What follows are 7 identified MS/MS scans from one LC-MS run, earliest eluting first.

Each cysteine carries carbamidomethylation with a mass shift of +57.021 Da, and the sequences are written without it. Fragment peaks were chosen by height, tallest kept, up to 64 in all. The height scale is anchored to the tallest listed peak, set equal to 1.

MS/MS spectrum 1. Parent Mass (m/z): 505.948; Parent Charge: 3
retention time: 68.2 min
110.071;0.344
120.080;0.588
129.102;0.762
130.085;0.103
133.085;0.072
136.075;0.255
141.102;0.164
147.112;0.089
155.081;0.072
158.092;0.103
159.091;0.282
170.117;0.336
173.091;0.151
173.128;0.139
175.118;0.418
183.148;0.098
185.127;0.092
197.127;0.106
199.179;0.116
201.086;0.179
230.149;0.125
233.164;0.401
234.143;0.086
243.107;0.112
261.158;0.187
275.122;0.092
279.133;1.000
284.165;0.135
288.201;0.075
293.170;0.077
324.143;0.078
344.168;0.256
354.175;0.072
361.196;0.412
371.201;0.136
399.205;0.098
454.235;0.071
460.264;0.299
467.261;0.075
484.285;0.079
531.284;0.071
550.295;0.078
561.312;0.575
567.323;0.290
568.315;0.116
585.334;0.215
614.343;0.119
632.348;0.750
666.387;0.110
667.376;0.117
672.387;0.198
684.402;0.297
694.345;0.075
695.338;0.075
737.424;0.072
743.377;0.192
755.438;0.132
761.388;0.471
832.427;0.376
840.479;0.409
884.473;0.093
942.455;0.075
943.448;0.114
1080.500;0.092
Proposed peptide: KNQLTVAEATVWR (0.99)
Taxon: Mytilus edulis
Order not shown by the fragments: K1-Q3
Fragment assignments:
110.071;0.344 (unknown)
120.080;0.588 (unknown)
129.102;0.762 (unknown)
130.085;0.103 (unknown)
133.085;0.072 (unknown)
136.075;0.255 (unknown)
141.102;0.164 (unknown)
147.112;0.089 (unknown)
155.081;0.072 (AT-H2O internal)
158.092;0.103 (y_1-NH3)
159.091;0.282 (Imm-W)
170.117;0.336 (unknown)
173.091;0.151 (AT internal)
173.128;0.139 (unknown)
175.118;0.418 (y_1)
183.148;0.098 (unknown)
185.127;0.092 (unknown)
197.127;0.106 (unknown)
199.179;0.116 (unknown)
201.086;0.179 (AE internal)
230.149;0.125 (unknown)
233.164;0.401 (unknown)
234.143;0.086 (unknown)
243.107;0.112 (NQ internal)
261.158;0.187 (unknown)
275.122;0.092 (unknown)
279.133;1.000 (unknown)
284.165;0.135 (b_5-H2O++)
288.201;0.075 (unknown)
293.170;0.077 (b_5++)
324.143;0.078 (unknown)
344.168;0.256 (y_2-NH3)
354.175;0.072 (b_3-NH3)
361.196;0.412 (y_2)
371.201;0.136 (b_3)
399.205;0.098 (unknown)
454.235;0.071 (unknown)
460.264;0.299 (y_3)
467.261;0.075 (b_4-NH3)
484.285;0.079 (b_4)
531.284;0.071 (unknown)
550.295;0.078 (unknown)
561.312;0.575 (y_4)
567.323;0.290 (b_5-H2O)
568.315;0.116 (unknown)
585.334;0.215 (b_5)
614.343;0.119 (y_5-H2O)
632.348;0.750 (y_5)
666.387;0.110 (b_6-H2O)
667.376;0.117 (b_6-NH3)
672.387;0.198 (unknown)
684.402;0.297 (b_6)
694.345;0.075 (unknown)
695.338;0.075 (unknown)
737.424;0.072 (b_7-H2O)
743.377;0.192 (y_6-H2O)
755.438;0.132 (b_7)
761.388;0.471 (y_6)
832.427;0.376 (y_7)
840.479;0.409 (unknown)
884.473;0.093 (b_8)
942.455;0.075 (unknown)
943.448;0.114 (unknown)
1080.500;0.092 (unknown)

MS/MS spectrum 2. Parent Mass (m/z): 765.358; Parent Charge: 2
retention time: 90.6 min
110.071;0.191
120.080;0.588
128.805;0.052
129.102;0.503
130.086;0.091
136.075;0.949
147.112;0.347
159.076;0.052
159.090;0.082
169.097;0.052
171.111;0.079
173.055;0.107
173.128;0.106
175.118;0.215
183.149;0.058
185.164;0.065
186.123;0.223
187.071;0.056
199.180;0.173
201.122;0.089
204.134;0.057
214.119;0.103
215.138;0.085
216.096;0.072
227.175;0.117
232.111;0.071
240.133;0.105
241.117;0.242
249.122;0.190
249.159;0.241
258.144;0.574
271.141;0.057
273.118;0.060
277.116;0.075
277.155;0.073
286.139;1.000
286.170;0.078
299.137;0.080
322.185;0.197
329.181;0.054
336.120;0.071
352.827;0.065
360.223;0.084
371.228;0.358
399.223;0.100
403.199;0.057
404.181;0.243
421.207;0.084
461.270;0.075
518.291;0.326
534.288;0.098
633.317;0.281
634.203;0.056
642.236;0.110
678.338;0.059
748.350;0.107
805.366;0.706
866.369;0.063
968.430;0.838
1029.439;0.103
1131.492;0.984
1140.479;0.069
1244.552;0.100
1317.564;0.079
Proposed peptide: DGLIYYGDDGTNVK (0.99)
Taxon: Mytilus edulis
Order not shown by the fragments: D1-G2, N12-V13
Fragment assignments:
110.071;0.191 (unknown)
120.080;0.588 (unknown)
128.805;0.052 (unknown)
129.102;0.503 (y_1-H2O)
130.086;0.091 (y_1-NH3)
136.075;0.949 (Imm-Y)
147.112;0.347 (y_1)
159.076;0.052 (GT internal)
159.090;0.082 (unknown)
169.097;0.052 (unknown)
171.111;0.079 (GL internal)
173.055;0.107 (b_2)
173.128;0.106 (unknown)
175.118;0.215 (unknown)
183.149;0.058 (unknown)
185.164;0.065 (unknown)
186.123;0.223 (NV-CO internal)
187.071;0.056 (unknown)
199.180;0.173 (LI-CO internal)
201.122;0.089 (unknown)
204.134;0.057 (unknown)
214.119;0.103 (NV internal)
215.138;0.085 (unknown)
216.096;0.072 (TN internal)
227.175;0.117 (LI internal)
232.111;0.071 (unknown)
240.133;0.105 (unknown)
241.117;0.242 (unknown)
249.122;0.190 (unknown)
249.159;0.241 (IY-CO internal)
258.144;0.574 (a_3)
271.141;0.057 (unknown)
273.118;0.060 (GTN internal)
277.116;0.075 (unknown)
277.155;0.073 (IY internal)
286.139;1.000 (b_3)
286.170;0.078 (unknown)
299.137;0.080 (unknown)
322.185;0.197 (unknown)
329.181;0.054 (unknown)
336.120;0.071 (YGD internal)
352.827;0.065 (unknown)
360.223;0.084 (y_3)
371.228;0.358 (a_4)
399.223;0.100 (b_4)
403.199;0.057 (unknown)
404.181;0.243 (unknown)
421.207;0.084 (unknown)
461.270;0.075 (y_4)
518.291;0.326 (y_5)
534.288;0.098 (unknown)
633.317;0.281 (y_6)
634.203;0.056 (unknown)
642.236;0.110 (unknown)
678.338;0.059 (unknown)
748.350;0.107 (y_7)
805.366;0.706 (y_8)
866.369;0.063 (unknown)
968.430;0.838 (y_9)
1029.439;0.103 (unknown)
1131.492;0.984 (y_10)
1140.479;0.069 (unknown)
1244.552;0.100 (unknown)
1317.564;0.079 (unknown)

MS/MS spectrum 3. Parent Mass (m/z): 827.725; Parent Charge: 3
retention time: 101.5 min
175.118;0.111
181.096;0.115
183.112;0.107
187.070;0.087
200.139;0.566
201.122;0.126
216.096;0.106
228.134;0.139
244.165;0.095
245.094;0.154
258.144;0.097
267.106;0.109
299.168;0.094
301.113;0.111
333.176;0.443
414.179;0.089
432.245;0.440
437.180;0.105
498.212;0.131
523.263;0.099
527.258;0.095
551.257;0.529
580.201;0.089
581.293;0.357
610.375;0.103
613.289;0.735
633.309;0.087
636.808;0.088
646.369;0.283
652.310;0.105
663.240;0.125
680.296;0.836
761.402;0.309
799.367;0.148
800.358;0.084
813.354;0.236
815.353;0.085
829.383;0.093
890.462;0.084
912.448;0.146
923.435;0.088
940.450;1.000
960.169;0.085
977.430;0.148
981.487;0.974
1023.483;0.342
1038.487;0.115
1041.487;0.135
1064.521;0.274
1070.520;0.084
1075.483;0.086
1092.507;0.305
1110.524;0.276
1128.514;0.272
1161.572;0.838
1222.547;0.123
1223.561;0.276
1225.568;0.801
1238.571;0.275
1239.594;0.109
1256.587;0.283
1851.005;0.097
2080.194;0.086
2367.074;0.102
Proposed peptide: DANIHEFITSQPM(ox)GYDTIVGEK (0.99)
Taxon: Mytilus edulis
Order not shown by the fragments: D1-A2, I4-H5, F7-I8, P12-M13, G14-Y15, T17-I18, G20-K22
Fragment assignments:
175.118;0.111 (unknown)
181.096;0.115 (unknown)
183.112;0.107 (unknown)
187.070;0.087 (b_2)
200.139;0.566 (NI-CO internal)
201.122;0.126 (unknown)
216.096;0.106 (SQ internal)
228.134;0.139 (NI internal)
244.165;0.095 (unknown)
245.094;0.154 (PM(ox) internal)
258.144;0.097 (y_2-H2O)
267.106;0.109 (HE internal)
299.168;0.094 (ANI internal)
301.113;0.111 (b_3)
333.176;0.443 (y_3)
414.179;0.089 (HEF internal)
432.245;0.440 (y_4)
437.180;0.105 (unknown)
498.212;0.131 (unknown)
523.263;0.099 (a_5)
527.258;0.095 (IHEF internal)
551.257;0.529 (b_5)
580.201;0.089 (PM(ox)GYD internal)
581.293;0.357 (y_11-CH4SO++)
610.375;0.103 (unknown)
613.289;0.735 (y_11++)
633.309;0.087 (unknown)
636.808;0.088 (unknown)
646.369;0.283 (y_6)
652.310;0.105 (unknown)
663.240;0.125 (unknown)
680.296;0.836 (b_6)
761.402;0.309 (y_7)
799.367;0.148 (unknown)
800.358;0.084 (unknown)
813.354;0.236 (unknown)
815.353;0.085 (unknown)
829.383;0.093 (unknown)
890.462;0.084 (unknown)
912.448;0.146 (unknown)
923.435;0.088 (b_8-NH3)
940.450;1.000 (b_8)
960.169;0.085 (unknown)
977.430;0.148 (unknown)
981.487;0.974 (y_9)
1023.483;0.342 (b_9-H2O)
1038.487;0.115 (unknown)
1041.487;0.135 (b_9)
1064.521;0.274 (y_10-CH4SO)
1070.520;0.084 (unknown)
1075.483;0.086 (unknown)
1092.507;0.305 (unknown)
1110.524;0.276 (b_10-H2O)
1128.514;0.272 (b_10)
1161.572;0.838 (y_11-CH4SO)
1222.547;0.123 (unknown)
1223.561;0.276 (unknown)
1225.568;0.801 (y_11)
1238.571;0.275 (b_11-H2O)
1239.594;0.109 (unknown)
1256.587;0.283 (b_11)
1851.005;0.097 (unknown)
2080.194;0.086 (unknown)
2367.074;0.102 (unknown)

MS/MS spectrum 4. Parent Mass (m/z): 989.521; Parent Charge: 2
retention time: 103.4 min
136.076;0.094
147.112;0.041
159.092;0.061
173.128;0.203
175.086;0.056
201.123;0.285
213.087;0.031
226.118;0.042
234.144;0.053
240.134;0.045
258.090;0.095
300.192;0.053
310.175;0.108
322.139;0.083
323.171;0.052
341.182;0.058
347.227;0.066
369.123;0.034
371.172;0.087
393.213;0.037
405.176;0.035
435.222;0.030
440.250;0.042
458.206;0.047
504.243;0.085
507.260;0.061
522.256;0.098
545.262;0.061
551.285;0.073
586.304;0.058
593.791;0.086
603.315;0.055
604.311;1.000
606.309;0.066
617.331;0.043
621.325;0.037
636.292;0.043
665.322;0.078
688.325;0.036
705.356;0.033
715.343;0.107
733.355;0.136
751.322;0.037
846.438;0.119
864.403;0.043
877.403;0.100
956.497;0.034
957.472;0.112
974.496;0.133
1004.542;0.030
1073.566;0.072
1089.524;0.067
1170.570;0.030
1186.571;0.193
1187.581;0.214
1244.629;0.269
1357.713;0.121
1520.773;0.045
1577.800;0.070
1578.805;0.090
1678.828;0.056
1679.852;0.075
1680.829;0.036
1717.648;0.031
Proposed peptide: TVVTGYLGNVQLEPCLSK (0.99)
Order not shown by the fragments: T1-V2, G8-N9
Fragment assignments:
136.076;0.094 (Imm-Y)
147.112;0.041 (y_1)
159.092;0.061 (unknown)
173.128;0.203 (a_2)
175.086;0.056 (unknown)
201.123;0.285 (b_2)
213.087;0.031 (unknown)
226.118;0.042 (unknown)
234.144;0.053 (y_2)
240.134;0.045 (unknown)
258.090;0.095 (PC internal)
300.192;0.053 (b_3)
310.175;0.108 (unknown)
322.139;0.083 (TGY internal)
323.171;0.052 (unknown)
341.182;0.058 (unknown)
347.227;0.066 (y_3)
369.123;0.034 (unknown)
371.172;0.087 (PCL internal)
393.213;0.037 (unknown)
405.176;0.035 (unknown)
435.222;0.030 (TGYL internal)
440.250;0.042 (b_5-H2O)
458.206;0.047 (PCLS internal)
504.243;0.085 (unknown)
507.260;0.061 (y_4)
522.256;0.098 (unknown)
545.262;0.061 (unknown)
551.285;0.073 (unknown)
586.304;0.058 (y_5-H2O)
593.791;0.086 (unknown)
603.315;0.055 (b_6-H2O)
604.311;1.000 (y_5)
606.309;0.066 (unknown)
617.331;0.043 (unknown)
621.325;0.037 (b_6)
636.292;0.043 (unknown)
665.322;0.078 (unknown)
688.325;0.036 (unknown)
705.356;0.033 (unknown)
715.343;0.107 (y_6-H2O)
733.355;0.136 (y_6)
751.322;0.037 (unknown)
846.438;0.119 (y_7)
864.403;0.043 (unknown)
877.403;0.100 (unknown)
956.497;0.034 (unknown)
957.472;0.112 (y_8-NH3)
974.496;0.133 (y_8)
1004.542;0.030 (b_10)
1073.566;0.072 (y_9)
1089.524;0.067 (unknown)
1170.570;0.030 (unknown)
1186.571;0.193 (unknown)
1187.581;0.214 (unknown)
1244.629;0.269 (y_11)
1357.713;0.121 (y_12)
1520.773;0.045 (y_13)
1577.800;0.070 (y_14)
1578.805;0.090 (y_14 isotope)
1678.828;0.056 (unknown)
1679.852;0.075 (unknown)
1680.829;0.036 (unknown)
1717.648;0.031 (unknown)

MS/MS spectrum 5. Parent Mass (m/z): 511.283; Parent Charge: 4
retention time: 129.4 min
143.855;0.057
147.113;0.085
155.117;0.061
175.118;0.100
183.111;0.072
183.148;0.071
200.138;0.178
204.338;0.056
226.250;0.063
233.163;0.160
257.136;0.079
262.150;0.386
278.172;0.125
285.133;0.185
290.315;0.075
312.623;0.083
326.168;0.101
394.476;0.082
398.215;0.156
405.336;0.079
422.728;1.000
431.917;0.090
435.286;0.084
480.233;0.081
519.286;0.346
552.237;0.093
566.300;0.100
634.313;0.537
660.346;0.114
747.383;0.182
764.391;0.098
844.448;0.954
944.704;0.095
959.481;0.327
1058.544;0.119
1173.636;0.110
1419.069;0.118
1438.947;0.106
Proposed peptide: NIFHLVFIVDPLDKESR (0.90)
Taxon: Mytilus edulis
Order not shown by the fragments: N1-I8, P11-L12, K14-E15
Fragment assignments:
143.855;0.057 (unknown)
147.113;0.085 (unknown)
155.117;0.061 (unknown)
175.118;0.100 (y_1)
183.111;0.072 (unknown)
183.148;0.071 (unknown)
200.138;0.178 (a_2)
204.338;0.056 (unknown)
226.250;0.063 (unknown)
233.163;0.160 (unknown)
257.136;0.079 (FH-CO internal)
262.150;0.386 (y_2)
278.172;0.125 (unknown)
285.133;0.185 (FH internal)
290.315;0.075 (unknown)
312.623;0.083 (unknown)
326.168;0.101 (DPL internal)
394.476;0.082 (unknown)
398.215;0.156 (IFH internal)
405.336;0.079 (unknown)
422.728;1.000 (y_7++)
431.917;0.090 (unknown)
435.286;0.084 (unknown)
480.233;0.081 (unknown)
519.286;0.346 (y_4)
552.237;0.093 (unknown)
566.300;0.100 (unknown)
634.313;0.537 (y_5)
660.346;0.114 (unknown)
747.383;0.182 (unknown)
764.391;0.098 (unknown)
844.448;0.954 (y_7)
944.704;0.095 (unknown)
959.481;0.327 (y_8)
1058.544;0.119 (y_9)
1173.636;0.110 (unknown)
1419.069;0.118 (unknown)
1438.947;0.106 (unknown)

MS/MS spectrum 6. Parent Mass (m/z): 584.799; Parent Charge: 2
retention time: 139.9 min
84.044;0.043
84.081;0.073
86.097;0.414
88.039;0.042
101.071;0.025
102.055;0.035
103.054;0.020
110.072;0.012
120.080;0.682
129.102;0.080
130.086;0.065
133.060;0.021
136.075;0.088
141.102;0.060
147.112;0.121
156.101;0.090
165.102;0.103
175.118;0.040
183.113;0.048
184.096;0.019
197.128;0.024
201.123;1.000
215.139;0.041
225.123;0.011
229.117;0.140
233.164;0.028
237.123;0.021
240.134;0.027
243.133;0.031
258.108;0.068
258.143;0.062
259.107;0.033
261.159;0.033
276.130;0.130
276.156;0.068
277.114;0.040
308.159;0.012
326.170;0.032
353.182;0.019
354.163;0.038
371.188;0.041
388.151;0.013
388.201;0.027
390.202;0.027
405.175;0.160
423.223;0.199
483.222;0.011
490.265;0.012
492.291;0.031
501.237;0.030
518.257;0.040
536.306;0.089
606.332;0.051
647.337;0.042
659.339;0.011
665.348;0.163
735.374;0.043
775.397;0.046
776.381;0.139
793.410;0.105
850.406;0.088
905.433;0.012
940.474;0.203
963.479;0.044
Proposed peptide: DIFQEIFEK (0.99)
Taxon: Mytilus edulis
Order not shown by the fragments: D1-I2
Fragment assignments:
84.044;0.043 (Imm-E-H2O)
84.081;0.073 (Imm-K-NH3)
86.097;0.414 (Imm-L/I)
88.039;0.042 (a_1)
101.071;0.025 (Imm-Q)
102.055;0.035 (Imm-E)
103.054;0.020 (unknown)
110.072;0.012 (unknown)
120.080;0.682 (Imm-F)
129.102;0.080 (y_1-H2O)
130.086;0.065 (y_1-NH3)
133.060;0.021 (unknown)
136.075;0.088 (unknown)
141.102;0.060 (unknown)
147.112;0.121 (y_1)
156.101;0.090 (unknown)
165.102;0.103 (unknown)
175.118;0.040 (unknown)
183.113;0.048 (unknown)
184.096;0.019 (unknown)
197.128;0.024 (unknown)
201.123;1.000 (a_2)
215.139;0.041 (unknown)
225.123;0.011 (unknown)
229.117;0.140 (b_2)
233.164;0.028 (IF-CO internal)
237.123;0.021 (unknown)
240.134;0.027 (unknown)
243.133;0.031 (unknown)
258.108;0.068 (QE internal)
258.143;0.062 (y_2-H2O)
259.107;0.033 (unknown)
261.159;0.033 (IF internal)
276.130;0.130 (unknown)
276.156;0.068 (y_2)
277.114;0.040 (unknown)
308.159;0.012 (unknown)
326.170;0.032 (unknown)
353.182;0.019 (unknown)
354.163;0.038 (unknown)
371.188;0.041 (unknown)
388.151;0.013 (unknown)
388.201;0.027 (y_6-H2O++)
390.202;0.027 (EIF internal)
405.175;0.160 (FQE internal)
423.223;0.199 (y_3)
483.222;0.011 (unknown)
490.265;0.012 (unknown)
492.291;0.031 (unknown)
501.237;0.030 (unknown)
518.257;0.040 (IFQE internal)
536.306;0.089 (y_4)
606.332;0.051 (unknown)
647.337;0.042 (y_5-H2O)
659.339;0.011 (unknown)
665.348;0.163 (y_5)
735.374;0.043 (unknown)
775.397;0.046 (y_6-H2O)
776.381;0.139 (y_6-NH3)
793.410;0.105 (y_6)
850.406;0.088 (unknown)
905.433;0.012 (unknown)
940.474;0.203 (y_7)
963.479;0.044 (unknown)
Probable second peptide in the scan: ELTYVAIIDENGIFR [z=3] - y_1 = 175.118 | b_2 = 243.133 | y_4 = 492.291 | y_5 = 606.332 | y_6 = 735.374 | y_7 = 850.406

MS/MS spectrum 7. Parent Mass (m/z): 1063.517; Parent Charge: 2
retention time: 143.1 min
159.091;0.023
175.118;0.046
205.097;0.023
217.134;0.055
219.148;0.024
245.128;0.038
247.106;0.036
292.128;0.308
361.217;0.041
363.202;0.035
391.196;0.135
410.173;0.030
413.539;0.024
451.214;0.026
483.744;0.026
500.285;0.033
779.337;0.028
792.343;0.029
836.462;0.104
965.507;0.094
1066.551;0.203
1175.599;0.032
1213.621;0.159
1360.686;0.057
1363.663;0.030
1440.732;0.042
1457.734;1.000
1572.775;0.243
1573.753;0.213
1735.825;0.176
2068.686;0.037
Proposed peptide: SGFVYDPFFTEYQALSVR (0.99)
Taxon: Mytilus edulis
Order not shown by the fragments: S1-F3, Y12-L15, S16-V17
Fragment assignments:
159.091;0.023 (unknown)
175.118;0.046 (y_1)
205.097;0.023 (GF internal)
217.134;0.055 (PF-CO internal)
219.148;0.024 (unknown)
245.128;0.038 (PF internal)
247.106;0.036 (unknown)
292.128;0.308 (b_3)
361.217;0.041 (y_3)
363.202;0.035 (a_4)
391.196;0.135 (b_4)
410.173;0.030 (unknown)
413.539;0.024 (unknown)
451.214;0.026 (unknown)
483.744;0.026 (unknown)
500.285;0.033 (unknown)
779.337;0.028 (unknown)
792.343;0.029 (unknown)
836.462;0.104 (y_7)
965.507;0.094 (y_8)
1066.551;0.203 (y_9)
1175.599;0.032 (unknown)
1213.621;0.159 (y_10)
1360.686;0.057 (y_11)
1363.663;0.030 (unknown)
1440.732;0.042 (unknown)
1457.734;1.000 (y_12)
1572.775;0.243 (y_13)
1573.753;0.213 (unknown)
1735.825;0.176 (y_14)
2068.686;0.037 (unknown)

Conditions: The sample derives from Mytilus edulis. Conditions of this sample: material: digestive gland mitochondria; extract: phosphoprotein enrichment; treatment: normoxic control. Proteins were digested with trypsin. Acquisition instrument: Q Exactive.